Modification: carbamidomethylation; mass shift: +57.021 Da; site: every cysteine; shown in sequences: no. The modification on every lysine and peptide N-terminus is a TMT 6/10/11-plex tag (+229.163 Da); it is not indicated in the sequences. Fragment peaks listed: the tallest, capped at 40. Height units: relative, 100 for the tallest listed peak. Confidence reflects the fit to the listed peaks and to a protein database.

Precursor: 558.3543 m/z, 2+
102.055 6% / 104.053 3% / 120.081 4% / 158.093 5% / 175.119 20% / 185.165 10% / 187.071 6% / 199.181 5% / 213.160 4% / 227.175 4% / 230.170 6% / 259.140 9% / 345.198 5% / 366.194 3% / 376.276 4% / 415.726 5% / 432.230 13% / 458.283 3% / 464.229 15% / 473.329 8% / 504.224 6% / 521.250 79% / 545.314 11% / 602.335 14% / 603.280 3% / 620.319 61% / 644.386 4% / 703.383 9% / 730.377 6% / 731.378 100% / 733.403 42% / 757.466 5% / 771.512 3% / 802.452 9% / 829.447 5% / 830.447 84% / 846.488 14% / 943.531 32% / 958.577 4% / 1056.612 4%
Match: DLVSLLAR (0.90)
Mods: only the fixed ones
Chemical formula: C47[13C]4H91N12[15N]O14
Theoretical neutral mass: 1114.6913 Da
Measured neutral mass: 1114.694 Da
Order not shown by the fragments: V3-S4, L6-A7
Peak identities: 175.119: y1, 230.170: whole tag, 158.093: y1-17, 757.466: b5, 345.198: b1, 644.386: b4, 771.512: y7, 458.283: b2

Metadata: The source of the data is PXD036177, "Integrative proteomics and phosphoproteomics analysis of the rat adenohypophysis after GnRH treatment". Source species: Rattus norvegicus. Sample details: material: adenohypophysis; multiplexed conditions: negative control and GnRH (gonadorelin) treated. Peptides were produced with trypsin as the protease. MS/MS on Q Exactive HF, fragmentation by HCD.